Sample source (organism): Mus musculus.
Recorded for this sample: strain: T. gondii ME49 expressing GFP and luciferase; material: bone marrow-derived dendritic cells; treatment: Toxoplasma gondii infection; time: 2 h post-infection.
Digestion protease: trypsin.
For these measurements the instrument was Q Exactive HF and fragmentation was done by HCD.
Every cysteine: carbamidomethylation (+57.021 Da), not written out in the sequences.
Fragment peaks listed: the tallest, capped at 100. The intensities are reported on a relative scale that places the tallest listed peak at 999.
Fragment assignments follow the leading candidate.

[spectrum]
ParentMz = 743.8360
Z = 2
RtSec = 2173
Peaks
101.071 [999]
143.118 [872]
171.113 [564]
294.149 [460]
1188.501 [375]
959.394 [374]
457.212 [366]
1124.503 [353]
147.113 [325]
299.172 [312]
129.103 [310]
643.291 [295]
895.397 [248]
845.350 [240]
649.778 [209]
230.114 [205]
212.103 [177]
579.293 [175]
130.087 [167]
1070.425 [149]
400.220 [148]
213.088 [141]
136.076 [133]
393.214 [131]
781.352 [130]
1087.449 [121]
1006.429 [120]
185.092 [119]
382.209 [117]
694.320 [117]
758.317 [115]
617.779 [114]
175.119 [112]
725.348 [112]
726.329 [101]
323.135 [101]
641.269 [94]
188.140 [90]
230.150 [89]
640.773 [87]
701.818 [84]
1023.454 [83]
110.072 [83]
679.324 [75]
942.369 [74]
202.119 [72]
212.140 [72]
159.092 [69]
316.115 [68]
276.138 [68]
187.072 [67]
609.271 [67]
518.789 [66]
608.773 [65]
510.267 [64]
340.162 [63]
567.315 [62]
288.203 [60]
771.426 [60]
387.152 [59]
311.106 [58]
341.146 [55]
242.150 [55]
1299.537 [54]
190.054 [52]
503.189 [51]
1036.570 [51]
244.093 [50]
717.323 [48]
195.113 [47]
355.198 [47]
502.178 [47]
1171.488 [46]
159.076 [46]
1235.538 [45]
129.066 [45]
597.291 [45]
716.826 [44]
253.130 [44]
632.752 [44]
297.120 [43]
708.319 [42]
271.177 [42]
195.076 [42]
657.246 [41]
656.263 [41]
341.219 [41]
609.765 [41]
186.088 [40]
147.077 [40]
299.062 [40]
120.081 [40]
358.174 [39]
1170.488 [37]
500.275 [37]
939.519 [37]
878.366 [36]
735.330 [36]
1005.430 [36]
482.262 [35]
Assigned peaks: 101.071 Imm-Q, 129.103 y1-H2O, 130.087 y1-NH3, 136.076 Imm-Y, 143.118 a2, 147.113 y1, 159.092 Imm-W, 171.113 b2, 202.119 internal-QT-CO, 212.103 internal-QT-H2O, 230.114 internal-QT, 230.150 y2-CH4SO, 242.150 internal-LQ, 271.177 a3, 276.138 y2-H2O, 294.149 y2, 299.172 b3, 311.106 internal-YM(+15.99), 340.162 internal-QTQ-H2O, 358.174 internal-QTQ, 382.209 b4-H2O, 393.214 y3-CH4SO, 400.220 b4, 457.212 y3, 503.189 internal-NSDW, 510.267 b5-H2O, 579.293 y4-CH4SO, 643.291 y4, 649.778 y10-H2O^2, 694.320 y5-CH4SO, 758.317 y5, 781.352 y6-CH4SO, 845.350 y6, 895.397 y7-CH4SO, 942.369 y7-NH3, 959.394 y7, 1023.454 y8-CH4SO, 1070.425 y8-NH3, 1087.449 y8, 1124.503 y9-CH4SO, 1170.488 y9-H2O, 1171.488 y9-H2O isotope, 1188.501 y9, 1299.537 y10-NH3
Proposed peptide: GLQTQNSDWYM(+15.99)K (confidence 99%)
Formula: C64H95N17O22S | Intensity explained: 73% | Cleavages seen: 10 of 11 | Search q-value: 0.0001 | Order not shown by the fragments: G1-L2